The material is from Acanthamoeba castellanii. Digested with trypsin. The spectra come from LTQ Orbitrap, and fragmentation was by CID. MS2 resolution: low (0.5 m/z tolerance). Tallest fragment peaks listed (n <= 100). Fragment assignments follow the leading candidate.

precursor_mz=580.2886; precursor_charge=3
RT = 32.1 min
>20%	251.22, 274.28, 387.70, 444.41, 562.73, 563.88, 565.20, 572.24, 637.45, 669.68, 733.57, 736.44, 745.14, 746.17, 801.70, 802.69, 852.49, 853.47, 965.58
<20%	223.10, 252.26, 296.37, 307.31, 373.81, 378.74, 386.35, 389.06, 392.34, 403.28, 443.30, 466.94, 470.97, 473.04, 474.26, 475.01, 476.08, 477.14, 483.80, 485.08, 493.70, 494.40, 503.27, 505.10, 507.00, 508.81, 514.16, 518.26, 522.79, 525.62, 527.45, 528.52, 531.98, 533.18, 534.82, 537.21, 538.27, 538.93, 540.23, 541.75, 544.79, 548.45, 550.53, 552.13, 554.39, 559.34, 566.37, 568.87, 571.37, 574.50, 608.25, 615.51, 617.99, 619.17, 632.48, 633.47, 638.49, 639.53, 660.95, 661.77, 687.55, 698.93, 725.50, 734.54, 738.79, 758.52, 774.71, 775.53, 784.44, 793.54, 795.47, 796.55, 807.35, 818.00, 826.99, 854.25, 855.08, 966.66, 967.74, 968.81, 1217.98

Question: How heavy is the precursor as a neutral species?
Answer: The value is 1737.844 Da, the product of (m/z − 1.00728) and 3.

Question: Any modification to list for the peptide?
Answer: No, nothing to report.

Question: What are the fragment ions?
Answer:
274.28 → y2+
403.28 → y3+
518.26 → y4+
632.48 → y5+
795.47 → y6+
852.49 → y7+
965.58 → y8+
552.13 → y9++
687.55 → y12++
745.14 → y13++
801.70 → y14++
251.22 → b2+
637.45 → b6+
387.70 → b7++
444.41 → b8++
473.04 → b9++
554.39 → b10++
733.57 → b13++
548.45 → b5-H2O+
574.50 → precursor-H2O+++
638.49 → b6+ M+1
853.47 → y7+ M+1
966.66 → y8+ M+1

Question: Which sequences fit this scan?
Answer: HLDTVAHLGYNDEVR
Estimated confidence: firm
Lower-ranked matches: none close

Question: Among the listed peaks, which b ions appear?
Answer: b2, b6, b7, b8, b9, b10 and b13.

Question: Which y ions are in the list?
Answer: y2, y3, y4, y5, y6, y7, y8, y9, y12, y13 and y14.

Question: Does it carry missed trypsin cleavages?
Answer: Count: 0.